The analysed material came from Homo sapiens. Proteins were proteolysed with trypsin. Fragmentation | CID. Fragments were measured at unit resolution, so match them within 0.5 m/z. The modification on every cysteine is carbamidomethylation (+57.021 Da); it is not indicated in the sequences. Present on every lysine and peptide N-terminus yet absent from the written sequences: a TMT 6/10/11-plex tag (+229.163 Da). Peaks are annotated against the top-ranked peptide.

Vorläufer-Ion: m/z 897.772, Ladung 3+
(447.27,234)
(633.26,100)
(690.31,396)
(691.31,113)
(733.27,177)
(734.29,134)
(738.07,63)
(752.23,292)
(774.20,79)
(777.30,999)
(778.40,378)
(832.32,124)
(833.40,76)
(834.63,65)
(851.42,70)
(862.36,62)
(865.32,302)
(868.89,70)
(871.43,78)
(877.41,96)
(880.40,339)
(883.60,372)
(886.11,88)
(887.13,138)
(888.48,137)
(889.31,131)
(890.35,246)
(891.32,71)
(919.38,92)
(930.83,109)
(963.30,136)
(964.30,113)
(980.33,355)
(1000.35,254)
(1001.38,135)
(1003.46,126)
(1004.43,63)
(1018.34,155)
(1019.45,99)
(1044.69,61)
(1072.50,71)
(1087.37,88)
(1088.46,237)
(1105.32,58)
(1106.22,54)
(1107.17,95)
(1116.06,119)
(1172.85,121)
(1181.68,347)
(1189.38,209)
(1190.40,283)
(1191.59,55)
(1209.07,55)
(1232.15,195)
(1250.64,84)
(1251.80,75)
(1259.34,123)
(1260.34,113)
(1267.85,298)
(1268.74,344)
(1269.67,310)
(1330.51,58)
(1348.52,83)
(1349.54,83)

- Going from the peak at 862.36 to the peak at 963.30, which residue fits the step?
  The distance between the peaks is 100.94, which fits the residue mass of threonine (T), 101.05.

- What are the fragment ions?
  733.27 = b4; 752.23 = b10^2+; 832.32 = b5; 833.40 = b5 13C; 862.36 = y7; 865.32 = b12^2+; 887.13 = y14^2+; 919.38 = b6; 930.83 = y15^2+; 963.30 = y8; 980.33 = y16^2+; 1044.69 = y17^2+; 1088.46 = y18^2+; 1189.38 = y10; 1259.34 = b19^2+

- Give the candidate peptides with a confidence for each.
  TWSEVSYTYRPETQGQSWTR
Reliability: high
Not ruled out: none found

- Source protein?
  USP6 N-terminal-like protein (USP6NL, Q92738), residues 735 to 754.